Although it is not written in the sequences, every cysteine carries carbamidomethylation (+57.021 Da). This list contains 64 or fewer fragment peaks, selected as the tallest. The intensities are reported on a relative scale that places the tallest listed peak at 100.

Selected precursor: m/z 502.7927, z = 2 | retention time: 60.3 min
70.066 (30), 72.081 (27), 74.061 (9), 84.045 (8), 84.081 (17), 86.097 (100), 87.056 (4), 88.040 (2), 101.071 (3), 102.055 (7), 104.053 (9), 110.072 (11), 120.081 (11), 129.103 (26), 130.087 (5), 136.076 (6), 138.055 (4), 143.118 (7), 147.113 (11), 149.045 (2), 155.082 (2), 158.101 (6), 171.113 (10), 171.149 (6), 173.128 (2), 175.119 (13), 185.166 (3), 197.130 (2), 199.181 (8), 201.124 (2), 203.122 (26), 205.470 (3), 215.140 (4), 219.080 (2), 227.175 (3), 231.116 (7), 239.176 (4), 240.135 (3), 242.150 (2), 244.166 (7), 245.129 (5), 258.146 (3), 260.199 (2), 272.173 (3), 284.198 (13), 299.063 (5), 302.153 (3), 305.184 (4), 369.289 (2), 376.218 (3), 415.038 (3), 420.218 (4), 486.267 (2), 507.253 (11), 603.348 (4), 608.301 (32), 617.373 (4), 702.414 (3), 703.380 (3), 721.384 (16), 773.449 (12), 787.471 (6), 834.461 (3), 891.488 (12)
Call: IGLLTSGTSR (high, 99%)
Elemental formula: C42H77N13O15; Backbone bonds with an ion: 7 of 9; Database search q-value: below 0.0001; From protein: NHS-like protein 2 (NHSL2, Q5HYW2); Position in protein: 474-483; Species: Homo sapiens
Assignments:
70.066 30 ?
72.081 27 ?
74.061 9 immonium T
84.045 8 ?
84.081 17 ?
86.097 100 immonium L/I
87.056 4 ?
88.040 2 ?
101.071 3 ?
102.055 7 ?
104.053 9 ?
110.072 11 ?
120.081 11 ?
129.103 26 ?
130.087 5 ?
136.076 6 ?
138.055 4 ?
143.118 7 a2
147.113 11 ?
149.045 2 ?
155.082 2 ?
158.101 6 ?
171.113 10 b2
171.149 6 ?
173.128 2 ?
175.119 13 y1
185.166 3 ?
197.130 2 ?
199.181 8 ?
201.124 2 ?
203.122 26 ?
205.470 3 ?
215.140 4 ?
219.080 2 ?
227.175 3 ?
231.116 7 ?
239.176 4 ?
240.135 3 ?
242.150 2 ?
244.166 7 ?
245.129 5 ?
258.146 3 ?
260.199 2 ?
272.173 3 ?
284.198 13 b3
299.063 5 ?
302.153 3 ?
305.184 4 ?
369.289 2 ?
376.218 3 ?
415.038 3 ?
420.218 4 y4
486.267 2 ?
507.253 11 y5
603.348 4 ?
608.301 32 y6
617.373 4 ?
702.414 3 ?
703.380 3 y7-H2O
721.384 16 y7
773.449 12 ?
787.471 6 ?
834.461 3 y8
891.488 12 y9

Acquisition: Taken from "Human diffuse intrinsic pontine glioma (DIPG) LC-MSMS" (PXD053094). The specimen is from Homo sapiens. Sample conditions: material: anti-Flag immunoprecipitate from whole-cell lysate; extract: Flag affinity pull-down, SDS-PAGE gel bands. The digestion used trypsin. Fragmentation was carried out by HCD, with Q Exactive HF as the instrument.